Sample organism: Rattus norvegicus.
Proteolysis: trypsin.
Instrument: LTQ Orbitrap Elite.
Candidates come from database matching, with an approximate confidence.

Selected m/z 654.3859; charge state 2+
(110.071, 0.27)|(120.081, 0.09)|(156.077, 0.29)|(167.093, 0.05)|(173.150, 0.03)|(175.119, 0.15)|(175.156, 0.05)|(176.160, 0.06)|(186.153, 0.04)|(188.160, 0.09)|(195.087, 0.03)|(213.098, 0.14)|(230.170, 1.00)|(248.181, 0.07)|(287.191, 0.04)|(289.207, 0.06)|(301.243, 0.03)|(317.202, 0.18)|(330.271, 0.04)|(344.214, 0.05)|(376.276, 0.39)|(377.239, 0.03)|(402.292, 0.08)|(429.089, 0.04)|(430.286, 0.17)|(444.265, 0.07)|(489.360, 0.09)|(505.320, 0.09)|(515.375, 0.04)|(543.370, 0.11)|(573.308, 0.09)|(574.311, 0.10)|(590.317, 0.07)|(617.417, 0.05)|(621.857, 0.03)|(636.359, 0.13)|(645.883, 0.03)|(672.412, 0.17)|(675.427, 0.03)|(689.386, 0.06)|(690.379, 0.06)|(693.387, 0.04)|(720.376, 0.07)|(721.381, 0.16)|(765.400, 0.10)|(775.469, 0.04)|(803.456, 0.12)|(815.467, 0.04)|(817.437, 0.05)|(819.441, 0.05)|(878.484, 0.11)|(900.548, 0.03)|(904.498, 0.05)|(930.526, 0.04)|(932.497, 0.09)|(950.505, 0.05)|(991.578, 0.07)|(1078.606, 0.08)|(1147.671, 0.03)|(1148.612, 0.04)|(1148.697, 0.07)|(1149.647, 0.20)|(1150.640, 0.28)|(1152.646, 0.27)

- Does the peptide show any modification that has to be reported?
  Modified: yes (a TMT 6/10/11-plex tag on the N-terminus and a TMT 6/10/11-plex tag on K7).

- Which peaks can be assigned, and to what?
  376.276 y(1) +K(tmt); 505.320 y(2) +E; 636.359 y(3) +M; 765.400 y(4) +E; 878.484 y(5) +L; 317.202 b(1) +(tmt)-S; 430.286 b(2) +L; 543.370 b(3) +L; 672.412 b(4) +E; 803.456 b(5) +M; 932.497 b(6) +E; 289.207 a(1); 402.292 a(2); 515.375 a(3); 904.498 a(6); 230.170 cleaved tag

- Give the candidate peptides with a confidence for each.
  (tmt)-SLLEMEK(tmt) [firm, 99%]

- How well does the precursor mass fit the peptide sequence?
  Expected m/z 654.3859; deviation 0.0 ppm.

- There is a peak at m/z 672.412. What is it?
  What appears at m/z 672.412 is b(4), namely the first 4 residues (SLLE), charge 1+.

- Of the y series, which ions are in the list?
  y1, y2, y3, y4 and y5.

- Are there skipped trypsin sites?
  No.